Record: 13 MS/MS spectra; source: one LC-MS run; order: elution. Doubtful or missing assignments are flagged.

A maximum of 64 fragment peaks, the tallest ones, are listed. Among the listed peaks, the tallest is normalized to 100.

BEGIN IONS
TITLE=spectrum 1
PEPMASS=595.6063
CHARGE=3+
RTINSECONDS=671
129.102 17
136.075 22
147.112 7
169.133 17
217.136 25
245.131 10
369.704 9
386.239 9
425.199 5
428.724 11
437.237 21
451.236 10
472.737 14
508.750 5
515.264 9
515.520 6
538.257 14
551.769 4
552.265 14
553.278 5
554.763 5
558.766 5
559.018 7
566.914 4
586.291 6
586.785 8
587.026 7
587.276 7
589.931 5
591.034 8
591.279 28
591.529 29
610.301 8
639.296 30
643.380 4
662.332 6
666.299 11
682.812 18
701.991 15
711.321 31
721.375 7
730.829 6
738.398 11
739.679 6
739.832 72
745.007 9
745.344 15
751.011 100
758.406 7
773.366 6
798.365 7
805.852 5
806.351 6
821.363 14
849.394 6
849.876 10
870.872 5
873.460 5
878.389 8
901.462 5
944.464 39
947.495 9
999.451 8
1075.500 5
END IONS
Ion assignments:
147.112 → y1
849.394 → y7
425.199 → y7++
798.365 → b7
129.102 → y1-H2O
730.829 → b13-NH3++
Suggested sequence: TSSFTHHHPNVTMC[Carbamidomethyl]K via the M+1 peak (35%); something else (65%)
Precursor neutral mass: 1783.797 Da (M+1 peak)

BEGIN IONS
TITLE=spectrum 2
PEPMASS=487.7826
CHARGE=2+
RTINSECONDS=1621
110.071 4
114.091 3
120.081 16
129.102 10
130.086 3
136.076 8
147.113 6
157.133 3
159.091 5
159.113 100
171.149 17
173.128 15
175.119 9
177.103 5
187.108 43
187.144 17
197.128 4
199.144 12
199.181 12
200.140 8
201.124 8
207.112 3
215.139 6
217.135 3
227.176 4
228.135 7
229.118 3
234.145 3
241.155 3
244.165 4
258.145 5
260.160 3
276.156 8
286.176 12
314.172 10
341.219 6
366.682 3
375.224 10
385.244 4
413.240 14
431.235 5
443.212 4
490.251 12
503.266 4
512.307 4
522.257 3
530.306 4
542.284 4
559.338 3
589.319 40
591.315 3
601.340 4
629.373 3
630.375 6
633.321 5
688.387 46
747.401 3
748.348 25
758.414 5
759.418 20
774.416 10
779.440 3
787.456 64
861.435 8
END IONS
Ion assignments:
147.113 → y1
276.156 → y2
375.224 → y3
490.251 → y4
589.319 → y5
688.387 → y6
787.456 → y7
187.108 → b2
286.176 → b3
385.244 → b4
129.102 → y1-H2O
130.086 → y1-NH3
258.145 → y2-H2O
159.113 → a2
171.149 → internal VV-CO
199.144 → internal VV
201.124 → internal VE-CO
229.118 → internal VE
314.172 → internal VVD
413.240 → internal VVVD
443.212 → internal VDVE
Suggested sequence: SVVVVDVEK via the M+1 peak (99%)
Calculated mass: 972.5492 Da; Precursor neutral mass: 973.551 Da (M+1 peak)

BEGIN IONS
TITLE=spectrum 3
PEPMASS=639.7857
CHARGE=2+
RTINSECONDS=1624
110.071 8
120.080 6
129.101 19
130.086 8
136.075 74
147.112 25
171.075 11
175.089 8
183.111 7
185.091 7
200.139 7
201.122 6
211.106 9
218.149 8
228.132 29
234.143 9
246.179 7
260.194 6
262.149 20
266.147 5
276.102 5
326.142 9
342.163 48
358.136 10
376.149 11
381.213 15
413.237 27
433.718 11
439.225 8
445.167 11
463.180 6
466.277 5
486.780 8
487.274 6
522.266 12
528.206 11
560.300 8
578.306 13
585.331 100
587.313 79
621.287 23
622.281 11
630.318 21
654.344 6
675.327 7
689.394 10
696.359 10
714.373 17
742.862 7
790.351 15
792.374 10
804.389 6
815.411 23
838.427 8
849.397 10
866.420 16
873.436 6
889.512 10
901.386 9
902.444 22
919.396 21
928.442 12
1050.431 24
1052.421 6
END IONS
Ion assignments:
147.112 → y1
218.149 → y2
560.300 → y6
675.327 → y7
790.351 → y8
919.396 → y9
1050.431 → y10
228.132 → b2
129.101 → y1-H2O
130.086 → y1-NH3
201.122 → y2-NH3
901.386 → y9-H2O
211.106 → b2-NH3
200.139 → a2
Suggested sequence: LNMEDDGGIDAK via the M+1 peak (99%)
Calculated mass: 1276.5605 Da; Precursor neutral mass: 1277.557 Da (M+1 peak)

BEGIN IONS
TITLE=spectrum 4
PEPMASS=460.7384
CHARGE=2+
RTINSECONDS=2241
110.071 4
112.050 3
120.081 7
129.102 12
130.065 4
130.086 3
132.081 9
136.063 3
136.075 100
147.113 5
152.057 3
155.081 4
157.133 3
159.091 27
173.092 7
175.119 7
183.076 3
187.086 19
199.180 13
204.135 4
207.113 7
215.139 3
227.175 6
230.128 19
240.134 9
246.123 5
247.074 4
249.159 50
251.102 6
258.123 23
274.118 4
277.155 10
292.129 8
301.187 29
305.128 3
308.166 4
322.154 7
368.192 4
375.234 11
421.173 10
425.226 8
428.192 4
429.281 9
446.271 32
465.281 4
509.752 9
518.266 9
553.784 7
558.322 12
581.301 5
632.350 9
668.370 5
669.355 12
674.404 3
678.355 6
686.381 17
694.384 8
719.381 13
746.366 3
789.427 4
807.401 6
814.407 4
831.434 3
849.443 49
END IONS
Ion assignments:
175.119 → y1
375.234 → y3
446.271 → y4
632.350 → y5
719.381 → y6
308.166 → y5-NH3++
183.076 → b2-H2O
173.092 → a2
159.091 → immonium W
Suggested sequence: EASWASLR via the M+1 peak (90%)
Calculated mass: 918.4559 Da; Precursor neutral mass: 919.462 Da (M+1 peak)

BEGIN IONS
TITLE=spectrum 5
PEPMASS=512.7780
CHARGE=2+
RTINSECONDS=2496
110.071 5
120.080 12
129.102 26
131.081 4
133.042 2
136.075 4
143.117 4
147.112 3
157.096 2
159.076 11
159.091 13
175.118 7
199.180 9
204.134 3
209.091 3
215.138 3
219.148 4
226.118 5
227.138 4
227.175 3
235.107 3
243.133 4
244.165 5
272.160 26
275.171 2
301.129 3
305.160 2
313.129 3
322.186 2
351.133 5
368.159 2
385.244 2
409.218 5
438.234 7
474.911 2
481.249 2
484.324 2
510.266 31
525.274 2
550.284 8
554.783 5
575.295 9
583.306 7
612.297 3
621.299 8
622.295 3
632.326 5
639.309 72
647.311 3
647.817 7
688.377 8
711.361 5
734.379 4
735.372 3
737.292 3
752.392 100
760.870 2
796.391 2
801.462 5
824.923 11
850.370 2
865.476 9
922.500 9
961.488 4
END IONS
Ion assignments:
175.118 → y1
322.186 → y2
409.218 → y3
510.266 → y4
639.309 → y5
752.392 → y6
865.476 → y7
922.500 → y8
159.076 → b2
272.160 → b3
385.244 → b4
305.160 → y2-NH3
621.299 → y5-H2O
734.379 → y6-H2O
735.372 → y6-NH3
131.081 → a2
244.165 → a3
199.180 → internal II-CO
215.138 → internal IE-CO
227.175 → internal II
235.107 → internal SF
243.133 → internal IE
120.080 → immonium F
Suggested sequence: TGIIETSFR via the M+1 peak (99%)
Calculated mass: 1022.5397 Da; Precursor neutral mass: 1023.541 Da (M+1 peak)

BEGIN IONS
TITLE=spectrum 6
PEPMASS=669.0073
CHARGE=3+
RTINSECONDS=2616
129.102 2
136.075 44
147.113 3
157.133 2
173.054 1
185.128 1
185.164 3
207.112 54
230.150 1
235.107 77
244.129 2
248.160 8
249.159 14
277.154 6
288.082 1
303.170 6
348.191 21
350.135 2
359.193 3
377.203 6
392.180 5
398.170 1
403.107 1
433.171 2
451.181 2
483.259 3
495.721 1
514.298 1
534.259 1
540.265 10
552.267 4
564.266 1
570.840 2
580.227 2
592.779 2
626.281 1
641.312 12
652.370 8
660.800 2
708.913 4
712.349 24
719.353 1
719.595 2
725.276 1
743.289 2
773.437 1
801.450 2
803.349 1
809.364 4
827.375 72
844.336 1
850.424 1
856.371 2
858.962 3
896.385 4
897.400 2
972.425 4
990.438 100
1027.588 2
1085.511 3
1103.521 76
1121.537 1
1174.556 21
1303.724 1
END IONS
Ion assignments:
147.113 → y1
1027.588 → y9
514.298 → y9++
570.840 → y10++
1303.724 → y11
652.370 → y11++
708.913 → y12++
801.450 → y14++
858.962 → y15++
173.054 → b2
288.082 → b3
403.107 → b4
129.102 → y1-H2O
136.075 → immonium Y
Suggested sequence: DGDDGQIYIVQARPETVK via the M+1 peak (85%); something else (15%)
Calculated mass: 2002.9960 Da; Precursor neutral mass: 2004.000 Da (M+1 peak)

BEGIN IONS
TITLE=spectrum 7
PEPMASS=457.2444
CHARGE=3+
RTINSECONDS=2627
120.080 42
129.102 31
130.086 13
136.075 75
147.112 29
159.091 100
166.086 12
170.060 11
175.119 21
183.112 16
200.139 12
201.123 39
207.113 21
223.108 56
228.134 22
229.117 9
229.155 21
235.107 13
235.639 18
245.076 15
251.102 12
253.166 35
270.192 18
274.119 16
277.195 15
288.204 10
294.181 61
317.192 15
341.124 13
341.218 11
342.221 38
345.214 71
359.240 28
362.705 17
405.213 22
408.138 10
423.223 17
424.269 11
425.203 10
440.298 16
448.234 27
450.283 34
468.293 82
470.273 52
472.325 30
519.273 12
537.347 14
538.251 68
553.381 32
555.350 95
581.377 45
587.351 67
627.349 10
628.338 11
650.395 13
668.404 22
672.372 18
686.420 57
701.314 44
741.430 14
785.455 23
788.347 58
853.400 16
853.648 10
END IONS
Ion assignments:
147.112 → y1
294.181 → y2
423.223 → y3
538.251 → y4
701.314 → y5
788.347 → y6
270.192 → b2
468.293 → b4
581.377 → b5
668.404 → b6
129.102 → y1-H2O
130.086 → y1-NH3
405.213 → y3-H2O
253.166 → b2-NH3
175.119 → b3-H2O++
450.283 → b4-H2O
650.395 → b6-H2O
440.298 → a4
553.381 → a5
408.138 → internal YDE
120.080 → immonium F
136.075 → immonium Y
Suggested sequence: IRPTLSYDEFK via the M+1 peak (99%)
Calculated mass: 1367.7085 Da; Precursor neutral mass: 1368.711 Da (M+1 peak)

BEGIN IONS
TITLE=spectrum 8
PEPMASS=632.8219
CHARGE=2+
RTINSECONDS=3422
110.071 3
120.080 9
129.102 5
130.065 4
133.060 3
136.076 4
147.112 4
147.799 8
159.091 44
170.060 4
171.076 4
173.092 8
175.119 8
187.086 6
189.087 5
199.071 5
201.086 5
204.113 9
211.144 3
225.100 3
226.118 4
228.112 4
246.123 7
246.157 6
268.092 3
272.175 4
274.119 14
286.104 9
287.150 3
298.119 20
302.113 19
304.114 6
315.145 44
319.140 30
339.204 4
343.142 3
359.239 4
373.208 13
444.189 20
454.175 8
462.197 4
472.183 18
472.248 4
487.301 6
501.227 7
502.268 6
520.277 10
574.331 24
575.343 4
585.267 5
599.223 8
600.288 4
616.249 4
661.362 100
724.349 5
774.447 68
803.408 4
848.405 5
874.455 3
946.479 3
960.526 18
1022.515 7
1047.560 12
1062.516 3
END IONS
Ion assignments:
175.119 → y1
246.157 → y2
359.239 → y3
487.301 → y4
574.331 → y5
661.362 → y6
774.447 → y7
960.526 → y8
1047.560 → y9
304.114 → b3
472.248 → y8-NH3++
199.071 → b2-H2O
286.104 → b3-H2O
472.183 → b4-H2O
585.267 → b5-H2O
189.087 → a2
246.123 → internal SW-CO
274.119 → internal SW
159.091 → immonium W
Suggested sequence: ESSWLSSQLAR via the M+1 peak (99%)
Calculated mass: 1262.6255 Da; Precursor neutral mass: 1263.629 Da (M+1 peak)

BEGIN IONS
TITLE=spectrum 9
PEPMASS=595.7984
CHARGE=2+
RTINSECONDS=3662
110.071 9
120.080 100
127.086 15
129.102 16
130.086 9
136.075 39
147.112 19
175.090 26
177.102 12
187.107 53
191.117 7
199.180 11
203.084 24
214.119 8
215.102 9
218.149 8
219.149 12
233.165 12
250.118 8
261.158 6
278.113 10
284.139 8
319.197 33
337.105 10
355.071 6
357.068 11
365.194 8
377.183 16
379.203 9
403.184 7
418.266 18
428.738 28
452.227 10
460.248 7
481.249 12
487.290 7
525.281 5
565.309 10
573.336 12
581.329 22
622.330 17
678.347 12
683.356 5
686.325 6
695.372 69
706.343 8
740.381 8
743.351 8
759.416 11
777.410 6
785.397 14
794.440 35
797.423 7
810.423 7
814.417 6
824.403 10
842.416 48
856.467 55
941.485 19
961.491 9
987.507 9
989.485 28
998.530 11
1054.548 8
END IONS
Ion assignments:
147.112 → y1
261.158 → y2
460.248 → y4
573.336 → y5
759.416 → y6
856.467 → y7
428.738 → y7++
987.507 → y8
203.084 → b2
129.102 → y1-H2O
130.086 → y1-NH3
175.090 → a2
Suggested sequence: AMMPWIQANK via the M+1 peak (99%)
Calculated mass: 1188.5784 Da; Precursor neutral mass: 1189.582 Da (M+1 peak)

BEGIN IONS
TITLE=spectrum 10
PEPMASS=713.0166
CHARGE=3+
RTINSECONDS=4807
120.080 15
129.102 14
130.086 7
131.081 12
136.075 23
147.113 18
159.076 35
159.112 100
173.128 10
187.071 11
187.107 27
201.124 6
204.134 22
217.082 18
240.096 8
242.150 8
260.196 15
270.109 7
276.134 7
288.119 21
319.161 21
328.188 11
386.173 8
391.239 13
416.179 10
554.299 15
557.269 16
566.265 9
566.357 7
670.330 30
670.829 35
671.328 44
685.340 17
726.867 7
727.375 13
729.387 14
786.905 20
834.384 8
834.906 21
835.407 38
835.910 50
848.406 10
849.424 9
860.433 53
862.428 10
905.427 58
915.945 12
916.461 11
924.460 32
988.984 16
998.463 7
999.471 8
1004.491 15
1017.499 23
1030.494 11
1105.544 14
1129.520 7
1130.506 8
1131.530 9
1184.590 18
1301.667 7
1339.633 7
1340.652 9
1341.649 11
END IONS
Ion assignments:
147.113 → y1
260.196 → y2
391.239 → y3
554.299 → y4
685.340 → y5
848.406 → y6
905.427 → y7
1004.491 → y8
1105.544 → y9
1301.667 → y11
729.387 → y12++
786.905 → y13++
860.433 → y14++
924.460 → y15++
988.984 → y16++
1017.499 → y17++
159.076 → b2
288.119 → b3
416.179 → b4
834.384 → b7
1030.494 → b9
1131.530 → b10
129.102 → y1-H2O
130.086 → y1-NH3
915.945 → y15-NH3++
270.109 → b3-H2O
557.269 → b10-H2O++
131.081 → a2
173.128 → internal VT-CO
187.071 → internal GE
201.124 → internal VT
276.134 → internal QF
120.080 → immonium F
136.075 → immonium Y
Suggested sequence: TGEQFDRPVTVGYMYMLK via the M+2 peak (99%)
Calculated mass: 2134.0227 Da; Precursor neutral mass: 2136.028 Da (M+2 peak)

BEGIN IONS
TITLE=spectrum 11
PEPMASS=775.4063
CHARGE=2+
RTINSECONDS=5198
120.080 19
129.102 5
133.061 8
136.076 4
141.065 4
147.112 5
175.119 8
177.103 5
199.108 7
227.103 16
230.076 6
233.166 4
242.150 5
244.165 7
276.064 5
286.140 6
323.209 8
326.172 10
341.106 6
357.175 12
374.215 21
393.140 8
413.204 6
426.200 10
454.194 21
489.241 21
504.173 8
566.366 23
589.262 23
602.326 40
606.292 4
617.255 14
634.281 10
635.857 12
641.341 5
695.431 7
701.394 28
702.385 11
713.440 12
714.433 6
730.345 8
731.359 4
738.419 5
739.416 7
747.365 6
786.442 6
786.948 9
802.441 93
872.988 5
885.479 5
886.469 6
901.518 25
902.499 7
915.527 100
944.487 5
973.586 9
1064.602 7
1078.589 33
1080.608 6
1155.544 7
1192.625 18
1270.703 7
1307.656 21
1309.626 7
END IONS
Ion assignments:
175.119 → y1
374.215 → y3
489.241 → y4
602.326 → y5
701.394 → y6
802.441 → y7
915.527 → y8
1078.589 → y9
1192.625 → y10
1307.656 → y11
242.150 → b3
357.175 → b4
634.281 → b6
747.365 → b7
454.194 → b5-NH3
617.255 → b6-NH3
730.345 → b7-NH3
606.292 → a6
230.076 → internal DN
286.140 → internal GID
393.140 → internal DNY
136.076 → immonium Y
Suggested sequence: AGIDNYLTVLDAQR via the M+1 peak (99%)
Calculated mass: 1547.7944 Da; Precursor neutral mass: 1548.798 Da (M+1 peak)

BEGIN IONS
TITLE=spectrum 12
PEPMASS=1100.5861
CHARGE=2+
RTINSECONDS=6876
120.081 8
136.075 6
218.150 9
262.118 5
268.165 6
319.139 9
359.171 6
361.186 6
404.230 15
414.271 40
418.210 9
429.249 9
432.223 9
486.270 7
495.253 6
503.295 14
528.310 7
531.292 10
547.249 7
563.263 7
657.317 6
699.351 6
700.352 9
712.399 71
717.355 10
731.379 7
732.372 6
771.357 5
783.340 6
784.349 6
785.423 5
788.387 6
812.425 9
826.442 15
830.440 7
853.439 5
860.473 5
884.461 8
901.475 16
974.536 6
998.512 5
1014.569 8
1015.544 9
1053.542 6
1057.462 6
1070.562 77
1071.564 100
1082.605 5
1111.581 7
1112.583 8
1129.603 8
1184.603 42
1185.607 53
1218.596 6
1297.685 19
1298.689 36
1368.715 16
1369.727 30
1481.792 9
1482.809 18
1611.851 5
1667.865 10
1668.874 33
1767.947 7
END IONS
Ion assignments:
218.150 → y2
414.271 → y4
528.310 → y5
712.399 → y7
826.442 → y8
1070.562 → y10
1184.603 → y11
1297.685 → y12
1368.715 → y13
1481.792 → y14
1667.865 → y16
432.223 → b5
531.292 → b6
717.355 → b8
830.440 → b9
901.475 → b10
1014.569 → b11
1053.542 → y10-NH3
699.351 → b8-H2O
812.425 → b9-H2O
1111.581 → b12-NH3
404.230 → a5
503.295 → a6
262.118 → internal FN
268.165 → internal PVA
359.171 → internal NPF
361.186 → internal GGFV
495.253 → internal PSNPV
120.081 → immonium F
700.352 → b8-H2O M+1
1071.564 → y10 M+1
1112.583 → b12-NH3 M+1
1185.607 → y11 M+1
1298.689 → y12 M+1
1369.727 → y13 M+1
1668.874 → y16 M+1
Suggested sequence: GIGGFVGELALNPFNPSNPVAK via the M+2 peak (90%); GIGGFVGELALN[Deamidated]PFNPSNPVAK via the M+1 peak (5%)
Either deamidation, or the instrument picked a heavier isotope.
Calculated mass: 2197.1532 Da; Precursor neutral mass: 2199.158 Da (M+2 peak)

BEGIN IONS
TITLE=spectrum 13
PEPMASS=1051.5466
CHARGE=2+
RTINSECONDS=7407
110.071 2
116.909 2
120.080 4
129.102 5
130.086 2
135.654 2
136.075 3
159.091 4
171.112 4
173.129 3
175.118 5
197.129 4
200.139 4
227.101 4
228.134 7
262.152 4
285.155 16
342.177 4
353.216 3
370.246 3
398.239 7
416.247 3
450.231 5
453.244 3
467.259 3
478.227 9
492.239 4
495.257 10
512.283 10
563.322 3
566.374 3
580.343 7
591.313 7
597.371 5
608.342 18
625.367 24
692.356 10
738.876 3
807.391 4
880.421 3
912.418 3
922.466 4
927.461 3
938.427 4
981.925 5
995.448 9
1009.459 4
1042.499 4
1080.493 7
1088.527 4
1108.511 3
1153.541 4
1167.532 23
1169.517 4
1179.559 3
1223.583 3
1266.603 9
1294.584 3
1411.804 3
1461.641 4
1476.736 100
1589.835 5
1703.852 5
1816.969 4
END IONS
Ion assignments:
175.118 → y1
262.152 → y2
492.239 → y4
591.313 → y5
692.356 → y6
807.391 → y7
938.427 → y8
1009.459 → y9
1080.493 → y10
1167.532 → y11
1266.603 → y12
1476.736 → y14
738.876 → y14++
171.112 → b2
625.367 → b6
608.342 → b6-NH3
597.371 → a6
197.129 → internal VP
200.139 → internal LN-CO
228.134 → internal LN
Suggested sequence: GIQLNVPLVSAAMDTVTESR via the M+1 peak (85%); something else (15%)
Calculated mass: 2100.0885 Da; Precursor neutral mass: 2101.079 Da (M+1 peak)

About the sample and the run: The peptides result from digestion with trypsin. MS/MS on LTQ Orbitrap, fragmentation by HCD.